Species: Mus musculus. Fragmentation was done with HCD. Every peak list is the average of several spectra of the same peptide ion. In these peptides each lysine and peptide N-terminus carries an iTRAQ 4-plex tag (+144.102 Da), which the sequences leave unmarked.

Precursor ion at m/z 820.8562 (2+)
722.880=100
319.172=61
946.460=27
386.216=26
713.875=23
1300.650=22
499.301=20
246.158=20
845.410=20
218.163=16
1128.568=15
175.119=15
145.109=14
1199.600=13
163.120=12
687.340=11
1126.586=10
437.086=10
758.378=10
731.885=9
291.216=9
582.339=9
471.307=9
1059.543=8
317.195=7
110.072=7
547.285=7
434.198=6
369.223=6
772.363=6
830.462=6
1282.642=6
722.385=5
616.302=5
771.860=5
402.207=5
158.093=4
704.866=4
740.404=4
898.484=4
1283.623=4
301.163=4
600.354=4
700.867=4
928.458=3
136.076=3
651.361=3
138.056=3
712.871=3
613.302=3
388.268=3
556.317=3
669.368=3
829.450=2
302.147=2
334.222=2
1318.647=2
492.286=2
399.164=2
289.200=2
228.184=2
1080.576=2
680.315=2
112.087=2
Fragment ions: 175.119 -> y1 +R, 319.172 -> y3 +GS, 434.198 -> y4 +D, 547.285 -> y5 +I, 246.158 -> b1 +T, 317.195 -> b2 +A, 158.093 -> y1-NH3, 301.163 -> y3-H2O, 302.147 -> y3-NH3, 616.302 -> y6-H3PO4, 687.340 -> y7-H3PO4, 758.378 -> y8-H3PO4, 845.410 -> y9-H3PO4, 946.460 -> y10-H3PO4, 1059.543 -> y11-H3PO4, 386.216 -> b3-H3PO4, 499.301 -> b4-H3PO4, 600.354 -> b5-H3PO4, 680.315 -> b5-H2O, 829.450 -> b8-H3PO4, 218.163 -> a1, 289.200 -> a2, 112.087 -> imm R-NH3, 145.109 -> cleaved tag
Likeliest peptide: TAS[Phospho]LTSAAS[Phospho]IDGSR (secure, 99%)
PTMs: phosphorylation on S3 and phosphorylation on S9; Molecular formula: C57[13C]3H107N18[15N]O30P2; Monoisotopic mass: 1639.6977 Da; Bonds covered: 6 of 13; Taxon: Mus musculus; Stretches of unproven order: S3-S9, G12-S13